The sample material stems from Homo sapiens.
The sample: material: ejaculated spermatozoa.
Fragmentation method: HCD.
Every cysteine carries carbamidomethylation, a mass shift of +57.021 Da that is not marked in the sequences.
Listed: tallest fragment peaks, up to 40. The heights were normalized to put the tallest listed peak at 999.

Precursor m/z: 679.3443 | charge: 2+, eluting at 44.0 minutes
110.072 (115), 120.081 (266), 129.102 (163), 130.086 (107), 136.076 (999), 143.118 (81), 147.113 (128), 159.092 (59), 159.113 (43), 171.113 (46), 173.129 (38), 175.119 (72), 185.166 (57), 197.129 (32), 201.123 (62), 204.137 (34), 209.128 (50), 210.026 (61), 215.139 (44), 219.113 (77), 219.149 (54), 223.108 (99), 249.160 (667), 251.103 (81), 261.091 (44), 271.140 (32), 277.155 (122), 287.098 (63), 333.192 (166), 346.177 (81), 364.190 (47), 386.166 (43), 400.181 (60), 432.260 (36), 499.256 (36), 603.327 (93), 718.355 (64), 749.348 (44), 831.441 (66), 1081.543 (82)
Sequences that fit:
1. YISYIDGNVWK (0.65)
2. YISYLDGNVWK (0.35)
Explained peaks, assuming the first:
129.102,y1-H2O
130.086,y1-NH3
136.076,Y immonium
147.113,y1
159.092,W immonium
173.129,int. IS-CO
201.123,int. IS
223.108,int. SY-CO
249.160,a2
251.103,int. SY
271.140,int. GNV
277.155,b2
287.098,int. DGN
333.192,y2
346.177,b3-H2O
364.190,b3
386.166,int. DGNV
432.260,y3
603.327,y5
718.355,y6
831.441,y7
1081.543,y9